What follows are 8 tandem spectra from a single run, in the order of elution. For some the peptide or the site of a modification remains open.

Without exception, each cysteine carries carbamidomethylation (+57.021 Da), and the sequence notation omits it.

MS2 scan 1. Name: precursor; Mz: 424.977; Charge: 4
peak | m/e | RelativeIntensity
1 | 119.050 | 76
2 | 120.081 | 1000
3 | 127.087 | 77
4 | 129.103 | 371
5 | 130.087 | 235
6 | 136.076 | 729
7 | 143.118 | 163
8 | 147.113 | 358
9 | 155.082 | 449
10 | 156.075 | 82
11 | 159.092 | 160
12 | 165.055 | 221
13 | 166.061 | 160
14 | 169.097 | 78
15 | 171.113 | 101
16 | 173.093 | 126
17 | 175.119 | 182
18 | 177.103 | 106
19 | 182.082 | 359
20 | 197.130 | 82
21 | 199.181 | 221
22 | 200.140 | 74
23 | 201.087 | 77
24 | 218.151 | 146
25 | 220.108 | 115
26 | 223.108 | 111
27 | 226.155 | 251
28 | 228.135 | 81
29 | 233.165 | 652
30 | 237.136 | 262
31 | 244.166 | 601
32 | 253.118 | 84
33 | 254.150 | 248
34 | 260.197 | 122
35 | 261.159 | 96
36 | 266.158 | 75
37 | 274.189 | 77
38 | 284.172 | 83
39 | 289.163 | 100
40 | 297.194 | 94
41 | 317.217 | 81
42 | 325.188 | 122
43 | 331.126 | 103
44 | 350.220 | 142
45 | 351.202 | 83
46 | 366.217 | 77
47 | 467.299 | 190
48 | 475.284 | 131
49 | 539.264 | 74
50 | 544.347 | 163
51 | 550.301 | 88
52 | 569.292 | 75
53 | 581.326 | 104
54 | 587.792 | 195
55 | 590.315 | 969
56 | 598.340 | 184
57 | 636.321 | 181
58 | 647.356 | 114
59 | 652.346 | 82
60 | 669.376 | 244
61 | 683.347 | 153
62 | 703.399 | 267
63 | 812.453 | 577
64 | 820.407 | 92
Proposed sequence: VAPGVPPAWHAEAQHK as its M+2 isotope [90%]
Chemical formula: C78H115N23O20
Cleavages seen: 9 of 15
Identified fragments:
129.10: y1-H2O
130.09: y1-NH3
143.12: a2
147.11: y1
159.09: imm. W
171.11: b2
284.17: y2
297.19: a4
325.19: b4
539.26: y9++
587.79: y10++
636.32: y11++
683.35: y6
820.41: y7

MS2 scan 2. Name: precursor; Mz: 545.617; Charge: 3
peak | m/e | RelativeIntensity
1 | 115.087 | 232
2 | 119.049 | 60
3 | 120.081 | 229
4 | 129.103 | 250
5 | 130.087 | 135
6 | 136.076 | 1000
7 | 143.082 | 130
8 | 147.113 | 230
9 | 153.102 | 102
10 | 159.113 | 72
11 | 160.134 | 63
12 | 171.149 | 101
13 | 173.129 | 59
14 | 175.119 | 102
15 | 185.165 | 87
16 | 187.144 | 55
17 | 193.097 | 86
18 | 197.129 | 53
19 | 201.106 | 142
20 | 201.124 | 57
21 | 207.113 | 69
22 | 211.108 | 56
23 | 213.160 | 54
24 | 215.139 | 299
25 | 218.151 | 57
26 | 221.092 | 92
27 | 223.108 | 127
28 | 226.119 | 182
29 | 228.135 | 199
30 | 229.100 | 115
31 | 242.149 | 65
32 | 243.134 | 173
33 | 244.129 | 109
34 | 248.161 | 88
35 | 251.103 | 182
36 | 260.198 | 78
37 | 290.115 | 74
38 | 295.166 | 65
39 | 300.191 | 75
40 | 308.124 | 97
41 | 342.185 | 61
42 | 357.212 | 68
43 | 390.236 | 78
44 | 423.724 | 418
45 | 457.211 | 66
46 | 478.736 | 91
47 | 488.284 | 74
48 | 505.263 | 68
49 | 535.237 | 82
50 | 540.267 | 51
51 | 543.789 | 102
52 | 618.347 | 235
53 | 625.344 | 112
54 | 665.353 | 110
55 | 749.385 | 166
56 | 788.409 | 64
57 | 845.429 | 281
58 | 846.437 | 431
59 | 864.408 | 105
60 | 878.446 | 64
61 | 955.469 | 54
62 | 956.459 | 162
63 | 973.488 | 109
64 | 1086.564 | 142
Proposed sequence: AAYGSVLQGYHNQVK [99%]
Chemical formula: C73H111N21O22
Cleavages seen: 9 of 14
Identified fragments:
115.09: a2
129.10: y1-H2O
130.09: y1-NH3
136.08: imm. Y
143.08: b2
147.11: y1
226.12: internal GSV-H2O
244.13: internal GSV
290.12: internal YGS-H2O
300.19: internal SVL
308.12: internal YGS
357.21: y3-NH3
478.74: y8-NH3++
488.28: y4
543.79: y9++
625.34: y5
665.35: y12++
788.41: y6
845.43: y7
956.46: y8-NH3
973.49: y8
1086.56: y9

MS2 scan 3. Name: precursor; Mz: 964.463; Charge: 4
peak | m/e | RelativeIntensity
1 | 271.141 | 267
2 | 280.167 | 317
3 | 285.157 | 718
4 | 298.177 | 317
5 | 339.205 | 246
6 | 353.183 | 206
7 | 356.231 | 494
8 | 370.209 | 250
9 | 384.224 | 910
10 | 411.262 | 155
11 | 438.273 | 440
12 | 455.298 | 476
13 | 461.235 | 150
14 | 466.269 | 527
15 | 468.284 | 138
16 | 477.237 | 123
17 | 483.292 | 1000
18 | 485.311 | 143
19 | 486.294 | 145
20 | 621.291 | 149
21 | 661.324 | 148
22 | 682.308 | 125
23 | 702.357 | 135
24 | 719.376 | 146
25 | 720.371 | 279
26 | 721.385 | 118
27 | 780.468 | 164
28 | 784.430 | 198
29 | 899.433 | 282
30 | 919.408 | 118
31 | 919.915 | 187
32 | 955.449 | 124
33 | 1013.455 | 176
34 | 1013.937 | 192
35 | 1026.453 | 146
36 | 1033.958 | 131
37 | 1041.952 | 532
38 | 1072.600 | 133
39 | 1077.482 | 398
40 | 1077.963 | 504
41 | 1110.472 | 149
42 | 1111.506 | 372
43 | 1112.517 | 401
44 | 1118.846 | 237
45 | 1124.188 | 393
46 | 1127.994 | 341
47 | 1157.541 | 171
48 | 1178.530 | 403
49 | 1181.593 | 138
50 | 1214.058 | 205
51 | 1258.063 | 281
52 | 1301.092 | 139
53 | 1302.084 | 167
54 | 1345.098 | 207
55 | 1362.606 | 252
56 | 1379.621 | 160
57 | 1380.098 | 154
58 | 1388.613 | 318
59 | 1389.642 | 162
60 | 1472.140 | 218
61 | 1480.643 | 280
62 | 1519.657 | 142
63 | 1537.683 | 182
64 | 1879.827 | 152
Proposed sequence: LGNVVPTVLGQSSSSATTAGTSSATTDHNPDHTAENEAK as its M+2 isotope [90%]
Chemical formula: C157H254N48O65
Cleavages seen: 18 of 38
Identified fragments:
271.14: internal GNV
280.17: internal VPT-H2O
285.16: b3
298.18: internal VPT
356.23: a4
370.21: internal GNVV
384.22: b4
411.26: internal PTVL
455.30: a5
461.24: y4
466.27: b5-NH3
468.28: internal PTVLG
483.29: b5
661.32: y6
780.47: b8
899.43: y8
919.41: y17++
919.92: y17++ 13C
1013.46: y19++
1041.95: y20++
1077.48: y21++
1111.51: y10
1112.52: y10 13C
1124.19: y34+++
1127.99: y22++
1178.53: y23++
1214.06: y24++
1301.09: y26++
1362.61: y12
1379.62: y28-NH3++
1472.14: y30-NH3++
1480.64: y30++

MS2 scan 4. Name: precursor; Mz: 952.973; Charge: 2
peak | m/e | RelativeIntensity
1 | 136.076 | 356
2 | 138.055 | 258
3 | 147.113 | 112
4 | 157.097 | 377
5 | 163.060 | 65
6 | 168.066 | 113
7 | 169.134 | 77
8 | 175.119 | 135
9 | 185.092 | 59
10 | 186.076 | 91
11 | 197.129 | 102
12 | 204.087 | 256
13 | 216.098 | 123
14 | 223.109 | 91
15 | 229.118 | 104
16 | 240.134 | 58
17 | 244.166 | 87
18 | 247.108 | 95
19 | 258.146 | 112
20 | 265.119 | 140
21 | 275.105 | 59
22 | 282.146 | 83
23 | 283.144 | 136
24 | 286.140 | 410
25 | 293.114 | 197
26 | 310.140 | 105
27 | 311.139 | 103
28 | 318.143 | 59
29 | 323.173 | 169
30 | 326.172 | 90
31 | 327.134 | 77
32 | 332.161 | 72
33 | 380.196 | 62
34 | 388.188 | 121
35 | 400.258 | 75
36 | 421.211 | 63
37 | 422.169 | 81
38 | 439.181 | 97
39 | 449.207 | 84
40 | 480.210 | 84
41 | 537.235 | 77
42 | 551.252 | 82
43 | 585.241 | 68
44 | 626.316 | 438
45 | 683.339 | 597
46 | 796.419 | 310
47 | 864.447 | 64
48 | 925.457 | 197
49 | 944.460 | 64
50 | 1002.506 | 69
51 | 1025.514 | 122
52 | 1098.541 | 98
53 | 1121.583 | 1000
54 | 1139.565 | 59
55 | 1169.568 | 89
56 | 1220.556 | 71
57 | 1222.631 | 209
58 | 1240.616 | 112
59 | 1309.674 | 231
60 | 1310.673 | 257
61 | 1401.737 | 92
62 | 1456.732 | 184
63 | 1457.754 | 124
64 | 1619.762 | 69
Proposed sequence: GVEYFSTPVELGPN[-17.0265]GVEK [70%]; else other [30%]
Identified fragments:
136.08: imm. Y
147.11: y1
157.10: b2
169.13: internal PV-CO
197.13: internal PV
229.12: internal VE
258.15: a3
265.12: internal EY-CO
275.11: internal EY-H2O
283.14: internal YF-CO
286.14: b3
293.11: internal EY
311.14: internal YF
326.17: internal PVE
421.21: a4
449.21: b4
480.21: internal PN[-17.0265]GVE
626.32: y6
683.34: y7
796.42: y8
925.46: y9
944.46: prec-NH3++
1121.58: y11
1222.63: y12
1309.67: y13
1310.67: y13 13C
1456.73: y14

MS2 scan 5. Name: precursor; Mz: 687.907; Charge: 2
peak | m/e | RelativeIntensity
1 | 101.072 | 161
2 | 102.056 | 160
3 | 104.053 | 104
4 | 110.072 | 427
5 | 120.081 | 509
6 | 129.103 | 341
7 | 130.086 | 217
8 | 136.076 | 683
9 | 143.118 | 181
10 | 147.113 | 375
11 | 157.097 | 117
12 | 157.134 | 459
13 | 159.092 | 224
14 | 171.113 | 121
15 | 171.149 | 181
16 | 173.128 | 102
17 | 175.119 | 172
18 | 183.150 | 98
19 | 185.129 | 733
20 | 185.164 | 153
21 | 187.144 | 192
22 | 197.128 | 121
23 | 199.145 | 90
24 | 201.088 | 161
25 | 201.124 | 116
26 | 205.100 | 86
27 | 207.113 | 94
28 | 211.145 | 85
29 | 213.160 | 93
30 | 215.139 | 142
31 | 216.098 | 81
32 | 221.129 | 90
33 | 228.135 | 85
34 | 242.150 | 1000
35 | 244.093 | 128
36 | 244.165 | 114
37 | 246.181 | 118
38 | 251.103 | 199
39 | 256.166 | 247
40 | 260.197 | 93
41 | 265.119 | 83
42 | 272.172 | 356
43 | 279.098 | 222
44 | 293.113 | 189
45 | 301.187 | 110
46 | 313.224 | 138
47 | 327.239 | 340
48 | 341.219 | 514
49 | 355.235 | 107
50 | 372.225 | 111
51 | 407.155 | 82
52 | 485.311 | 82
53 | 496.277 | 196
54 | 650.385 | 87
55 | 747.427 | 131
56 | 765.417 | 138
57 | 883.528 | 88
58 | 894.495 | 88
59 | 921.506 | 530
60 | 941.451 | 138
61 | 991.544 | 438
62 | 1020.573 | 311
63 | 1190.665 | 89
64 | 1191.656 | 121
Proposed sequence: IAGLVGVDQYLVK [99%]
Chemical formula: C64H107N15O18
Cleavages seen: 8 of 12
Peptide ends: one end was not made by the enzyme
Identified fragments:
101.07: imm. Q
129.10: y1-H2O
130.09: y1-NH3
136.08: imm. Y
147.11: y1
157.13: a2
185.13: b2
242.15: b3
246.18: y2
256.17: internal VGV
327.24: a4
341.22: internal AGLV
355.24: b4
407.16: internal DQY
650.39: y5
765.42: y6
921.51: y8
1020.57: y9

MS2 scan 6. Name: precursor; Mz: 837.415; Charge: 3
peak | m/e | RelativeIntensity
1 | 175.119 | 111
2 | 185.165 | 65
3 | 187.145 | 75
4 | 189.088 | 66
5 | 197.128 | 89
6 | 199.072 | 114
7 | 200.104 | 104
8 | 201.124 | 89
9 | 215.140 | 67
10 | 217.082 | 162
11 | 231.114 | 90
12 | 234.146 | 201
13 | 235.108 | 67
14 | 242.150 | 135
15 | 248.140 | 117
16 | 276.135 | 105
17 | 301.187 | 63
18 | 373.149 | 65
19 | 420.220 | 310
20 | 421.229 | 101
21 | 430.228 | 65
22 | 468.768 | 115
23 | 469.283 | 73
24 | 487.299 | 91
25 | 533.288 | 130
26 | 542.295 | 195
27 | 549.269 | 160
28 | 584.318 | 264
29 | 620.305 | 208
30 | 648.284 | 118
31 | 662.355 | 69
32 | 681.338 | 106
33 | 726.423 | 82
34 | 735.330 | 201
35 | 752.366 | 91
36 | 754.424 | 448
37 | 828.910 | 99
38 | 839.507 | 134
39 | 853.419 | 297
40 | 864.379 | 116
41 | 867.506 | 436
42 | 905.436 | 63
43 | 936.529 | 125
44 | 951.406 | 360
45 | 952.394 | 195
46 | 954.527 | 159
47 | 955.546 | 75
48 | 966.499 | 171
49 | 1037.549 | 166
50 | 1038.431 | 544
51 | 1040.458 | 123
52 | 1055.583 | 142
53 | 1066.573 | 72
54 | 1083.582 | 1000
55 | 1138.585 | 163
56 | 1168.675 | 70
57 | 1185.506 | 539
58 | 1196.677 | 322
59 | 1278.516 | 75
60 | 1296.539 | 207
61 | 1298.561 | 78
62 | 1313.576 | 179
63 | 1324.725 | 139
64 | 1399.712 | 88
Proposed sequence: AQIRN[+0.9840]GLISEIQFSSEDAEWSK as its M+1 isotope [90%]
Chemical formula: C109H169N29O39
Cleavages seen: 17 of 21
Identified fragments:
189.09: internal SE-CO
199.07: internal SE-H2O
200.10: b2
201.12: internal IS
217.08: internal SE
234.15: y2
235.11: internal FS
242.15: internal QI
248.14: internal QF-CO
276.14: internal QF
420.22: y3
468.77: b9-H2O++
469.28: b4
533.29: b10-H2O++
542.30: b10++
549.27: y4
584.32: b5
620.31: y5
648.28: y11-H2O++
726.42: a7
735.33: y6
754.42: b7
839.51: a8
864.38: y7
867.51: b8
936.53: b9-H2O
951.41: y8
954.53: b9
1038.43: y9
1055.58: a10
1083.58: b10
1168.68: a11
1185.51: y10
1196.68: b11
1296.54: y11-NH3
1313.58: y11
1324.73: b12

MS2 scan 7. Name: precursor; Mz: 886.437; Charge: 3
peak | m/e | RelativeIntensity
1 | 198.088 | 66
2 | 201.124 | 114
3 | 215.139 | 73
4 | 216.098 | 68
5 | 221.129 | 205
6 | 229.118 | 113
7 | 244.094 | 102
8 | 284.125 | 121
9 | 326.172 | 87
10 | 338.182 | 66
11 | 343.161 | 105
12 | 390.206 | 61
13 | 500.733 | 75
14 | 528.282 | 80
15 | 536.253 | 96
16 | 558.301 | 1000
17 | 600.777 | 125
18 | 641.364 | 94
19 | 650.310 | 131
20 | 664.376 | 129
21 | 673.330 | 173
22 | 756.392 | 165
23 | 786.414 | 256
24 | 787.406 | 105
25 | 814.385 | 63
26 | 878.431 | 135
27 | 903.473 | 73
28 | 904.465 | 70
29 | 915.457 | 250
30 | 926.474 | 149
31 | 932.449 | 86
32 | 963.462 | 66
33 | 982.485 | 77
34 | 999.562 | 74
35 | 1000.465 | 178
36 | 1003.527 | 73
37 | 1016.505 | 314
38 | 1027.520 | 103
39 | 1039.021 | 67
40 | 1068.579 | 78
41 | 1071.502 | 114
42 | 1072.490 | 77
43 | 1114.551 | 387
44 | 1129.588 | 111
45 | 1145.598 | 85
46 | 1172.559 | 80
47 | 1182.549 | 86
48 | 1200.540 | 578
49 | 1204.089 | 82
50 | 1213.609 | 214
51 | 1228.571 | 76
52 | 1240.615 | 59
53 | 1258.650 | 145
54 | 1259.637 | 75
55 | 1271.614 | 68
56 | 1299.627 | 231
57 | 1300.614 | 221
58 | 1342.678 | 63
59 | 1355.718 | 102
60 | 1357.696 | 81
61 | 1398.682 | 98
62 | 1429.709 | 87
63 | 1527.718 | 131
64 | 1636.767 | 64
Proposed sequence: REEIIDEDAEVVELTELDPQASR as its M+1 isotope [99%]
Chemical formula: C111H182N30O45
Cleavages seen: 14 of 22
Identified fragments:
201.12: internal ID-CO
215.14: internal LT
229.12: internal ID
326.17: internal LDP
500.73: b8++
528.28: b4
536.25: b9++
558.30: y5
600.78: b10++
641.36: b5
650.31: b11++
673.33: y6
756.39: b6
786.41: y7
915.46: y8
1000.47: b8
1016.51: y9
1071.50: b9
1129.59: y10
1200.54: b10
1240.62: y11-H2O
1271.61: a11
1299.63: b11
1357.70: y12
1398.68: b12
1527.72: b13

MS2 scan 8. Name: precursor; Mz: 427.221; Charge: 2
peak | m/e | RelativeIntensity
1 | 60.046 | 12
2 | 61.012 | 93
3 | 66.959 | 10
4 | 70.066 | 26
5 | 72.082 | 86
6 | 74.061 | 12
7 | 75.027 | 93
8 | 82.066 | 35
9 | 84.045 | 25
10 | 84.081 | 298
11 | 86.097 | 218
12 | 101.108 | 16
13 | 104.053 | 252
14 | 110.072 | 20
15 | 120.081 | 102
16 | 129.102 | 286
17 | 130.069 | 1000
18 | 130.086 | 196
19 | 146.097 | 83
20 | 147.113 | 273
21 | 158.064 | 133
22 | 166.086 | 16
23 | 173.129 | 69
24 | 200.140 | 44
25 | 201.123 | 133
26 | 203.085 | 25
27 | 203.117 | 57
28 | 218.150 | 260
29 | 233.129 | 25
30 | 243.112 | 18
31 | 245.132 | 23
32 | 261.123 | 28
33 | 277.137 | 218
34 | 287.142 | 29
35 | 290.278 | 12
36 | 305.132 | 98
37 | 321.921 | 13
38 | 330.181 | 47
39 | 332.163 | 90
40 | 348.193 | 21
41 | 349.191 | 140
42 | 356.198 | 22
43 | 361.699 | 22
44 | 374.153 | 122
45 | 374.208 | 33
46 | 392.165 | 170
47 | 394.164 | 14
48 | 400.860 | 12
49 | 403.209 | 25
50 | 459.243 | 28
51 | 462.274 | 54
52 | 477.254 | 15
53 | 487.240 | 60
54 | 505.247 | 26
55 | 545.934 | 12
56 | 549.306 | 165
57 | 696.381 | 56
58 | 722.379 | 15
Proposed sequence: [+26.0157]-MFSLMAK [90%]
Cleavages seen: 6 of 6
Identified fragments:
60.05: imm. S
84.08: imm. K-NH3
86.10: imm. L/I
101.11: imm. K
104.05: imm. M
120.08: imm. F
129.10: y1-H2O
130.07: a1
130.09: y1-NH3
147.11: y1
158.06: b1
200.14: y2-H2O
201.12: y2-NH3
203.09: internal MA
218.15: y2
245.13: internal LM
277.14: a2
305.13: b2
330.18: internal FSL-H2O
332.16: y3-NH3
348.19: internal FSL
349.19: y3
374.15: b3-H2O
392.17: b3
462.27: y4
477.25: a4
487.24: b4-H2O
505.25: b4
549.31: y5
696.38: y6

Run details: Proteolytic enzyme: trypsin. Which fragmentation method? HCD.